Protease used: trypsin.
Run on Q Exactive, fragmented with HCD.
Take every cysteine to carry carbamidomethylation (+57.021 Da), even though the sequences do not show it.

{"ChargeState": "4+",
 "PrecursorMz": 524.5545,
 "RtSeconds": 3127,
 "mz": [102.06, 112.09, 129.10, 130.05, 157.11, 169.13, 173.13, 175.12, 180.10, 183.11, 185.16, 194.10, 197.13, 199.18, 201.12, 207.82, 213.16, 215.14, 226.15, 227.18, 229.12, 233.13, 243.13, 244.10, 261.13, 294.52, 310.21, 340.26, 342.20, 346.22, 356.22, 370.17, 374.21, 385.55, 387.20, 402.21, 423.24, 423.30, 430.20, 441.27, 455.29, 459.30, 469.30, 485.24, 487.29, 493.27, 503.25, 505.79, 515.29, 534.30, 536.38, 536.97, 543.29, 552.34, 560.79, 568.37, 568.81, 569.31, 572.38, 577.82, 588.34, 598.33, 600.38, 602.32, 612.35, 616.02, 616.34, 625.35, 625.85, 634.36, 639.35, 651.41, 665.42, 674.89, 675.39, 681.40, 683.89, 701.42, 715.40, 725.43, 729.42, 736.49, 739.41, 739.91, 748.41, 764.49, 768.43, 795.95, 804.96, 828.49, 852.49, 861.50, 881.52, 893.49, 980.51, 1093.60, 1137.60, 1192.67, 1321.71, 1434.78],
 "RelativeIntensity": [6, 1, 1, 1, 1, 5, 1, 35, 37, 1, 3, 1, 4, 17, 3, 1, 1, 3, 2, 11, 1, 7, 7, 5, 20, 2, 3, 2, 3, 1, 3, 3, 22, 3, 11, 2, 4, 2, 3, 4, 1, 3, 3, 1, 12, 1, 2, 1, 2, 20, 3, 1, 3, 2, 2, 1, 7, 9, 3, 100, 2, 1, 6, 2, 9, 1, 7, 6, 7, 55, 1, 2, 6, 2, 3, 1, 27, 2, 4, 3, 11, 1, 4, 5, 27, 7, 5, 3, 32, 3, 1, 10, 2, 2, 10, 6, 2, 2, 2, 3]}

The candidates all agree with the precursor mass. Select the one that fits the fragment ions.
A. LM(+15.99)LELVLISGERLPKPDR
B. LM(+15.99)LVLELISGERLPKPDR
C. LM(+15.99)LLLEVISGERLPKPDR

Option C, LM(+15.99)LLLEVISGERLPKPDR.

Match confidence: high
Peak assignments: immonium E (102.06), immonium R-NH3 (112.09), y1-H2O (157.11), IS-CO internal (173.13), y1 (175.12), IS-H2O internal (183.11), VI-CO internal (185.16), y3++ (194.10), b2-CH4SO (197.13), LL-CO internal (199.18), IS internal (201.12), VI internal (213.16), LE-CO internal (215.14), PK internal (226.15), LL internal (227.18), EV internal (229.12), a2 (233.13), LE internal (243.13), b2 (261.13), y7+++ (294.52), b3-CH4SO (310.21), LLL internal (340.26), LEV internal (342.20), a3 (346.22), LLE internal (356.22), y3-NH3 (370.17), b3 (374.21), y10+++ (385.55), y3 (387.20), y11+++ (423.24), b4-CH4SO (423.30), SGER internal (430.20), y7++ (441.27), LLEV internal (455.29), a4 (459.30), LLLE internal (469.30), b4 (487.29), y8++ (505.79), y4 (515.29), y9++ (534.30), b5-CH4SO (536.38), y14+++ (536.97), y10-H2O++ (568.81), y10-NH3++ (569.31), a5 (572.38), y10++ (577.82), b5 (600.38), y5 (612.35), y11-H2O++ (625.35), y11-NH3++ (625.85), y11++ (634.36), b6-CH4SO (665.42), y12-H2O++ (674.89), y12-NH3++ (675.39), y12++ (683.89), a6 (701.42), y6 (725.43), b6 (729.42), y13-H2O++ (739.41), y13-NH3++ (739.91), y13++ (748.41), b7-CH4SO (764.49), y14-H2O++ (795.95), y14++ (804.96), b7 (828.49), y15-H2O++ (852.49), y15++ (861.50), y10-NH3 (1137.60)